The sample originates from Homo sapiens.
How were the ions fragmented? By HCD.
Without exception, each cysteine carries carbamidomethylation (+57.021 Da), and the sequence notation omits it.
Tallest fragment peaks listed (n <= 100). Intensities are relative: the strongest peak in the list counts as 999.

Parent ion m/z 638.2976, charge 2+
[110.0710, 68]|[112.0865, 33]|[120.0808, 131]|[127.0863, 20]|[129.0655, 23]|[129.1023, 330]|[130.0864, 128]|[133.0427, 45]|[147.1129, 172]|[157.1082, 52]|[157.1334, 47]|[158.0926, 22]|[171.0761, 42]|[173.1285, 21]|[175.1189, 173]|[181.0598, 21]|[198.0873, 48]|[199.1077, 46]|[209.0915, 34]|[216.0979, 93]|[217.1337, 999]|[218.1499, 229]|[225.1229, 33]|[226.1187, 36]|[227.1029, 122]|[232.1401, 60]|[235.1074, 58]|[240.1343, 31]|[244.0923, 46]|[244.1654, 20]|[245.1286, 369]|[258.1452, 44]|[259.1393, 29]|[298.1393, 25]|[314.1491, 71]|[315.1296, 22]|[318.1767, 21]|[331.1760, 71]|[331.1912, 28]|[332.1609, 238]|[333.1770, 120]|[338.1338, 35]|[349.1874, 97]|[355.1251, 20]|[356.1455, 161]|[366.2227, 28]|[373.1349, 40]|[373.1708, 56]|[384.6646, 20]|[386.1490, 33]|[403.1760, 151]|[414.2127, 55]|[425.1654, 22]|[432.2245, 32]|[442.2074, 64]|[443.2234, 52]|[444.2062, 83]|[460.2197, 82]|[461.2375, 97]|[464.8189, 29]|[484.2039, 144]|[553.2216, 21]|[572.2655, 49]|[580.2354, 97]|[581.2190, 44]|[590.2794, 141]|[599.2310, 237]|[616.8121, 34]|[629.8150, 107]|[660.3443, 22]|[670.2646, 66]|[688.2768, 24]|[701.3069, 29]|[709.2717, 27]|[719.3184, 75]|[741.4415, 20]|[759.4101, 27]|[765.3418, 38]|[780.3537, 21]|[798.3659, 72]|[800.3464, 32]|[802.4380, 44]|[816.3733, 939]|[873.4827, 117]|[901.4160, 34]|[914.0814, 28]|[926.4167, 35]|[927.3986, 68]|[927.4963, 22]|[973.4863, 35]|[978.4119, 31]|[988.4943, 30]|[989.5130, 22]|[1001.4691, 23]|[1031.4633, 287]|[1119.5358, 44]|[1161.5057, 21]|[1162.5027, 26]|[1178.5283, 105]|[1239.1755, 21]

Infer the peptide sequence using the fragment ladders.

Precursor record: m/z 638.2976 | charge 2+ | neutral mass 1274.581 Da.

y ions, from the C-terminus, starting at water plus a proton (19.018):
y1 147.1129: +128.0951 = K
y2 218.1499: +71.0370 = A
y3 333.1770: +115.0271 = D
y4 461.2375: +128.0605 = Q
y5 590.2794: +129.0419 = E
y6 719.3184: +129.0390 = E
y7 816.3733: +97.0549 = P
y9 1031.4633: +215.0900 = a mass that would fit N + T, or Q + S
y10 1178.5283: +147.0650 = F
Mass difference, last y ion to MH+: 97.06 = P

b ions read from the N-terminal end; the starting point is a proton (1.007):
b2 245.1286: +244.1213 = a mass that would fit F + P, or L/I + M
b3 332.1609: +87.0323 = S
b4 460.2197: +128.0588 = Q

The matched sequence, PFSQPEEQDAK, has a theoretical mass of 1274.578 Da.

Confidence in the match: almost certain, 99%
Peak labels:
120.0808,imm. F
129.1023,y(1)-H2O
130.0864,y(1)-NH3
147.1129,y(1)
198.0873,SQ-H2O internal
199.1077,PE-CO internal
209.0915,PE-H2O internal
216.0979,SQ internal
217.1337,a(2)
218.1499,y(2)
226.1187,QP internal
227.1029,PE internal
235.1074,FS internal
244.0923,QD internal
245.1286,b(2)
314.1491,b(3)-H2O
315.1296,QDA internal
332.1609,b(3)
333.1770,y(3)
338.1338,PEE-H2O internal
355.1251,EQD-H2O internal
356.1455,PEE internal
373.1349,EQD internal
432.2245,a(4)
442.2074,b(4)-H2O
443.2234,y(4)-H2O
444.2062,y(4)-NH3
460.2197,b(4)
461.2375,y(4)
484.2039,QPEE internal
572.2655,y(5)-H2O
590.2794,y(5)
599.2310,PEEQD internal
670.2646,PEEQDA internal
701.3069,y(6)-H2O
719.3184,y(6)
798.3659,y(7)-H2O
816.3733,y(7)
926.4167,y(8)-H2O
927.3986,y(8)-NH3
1031.4633,y(9)
1161.5057,y(10)-NH3
1162.5027,y(10)-NH3 M+1
1178.5283,y(10)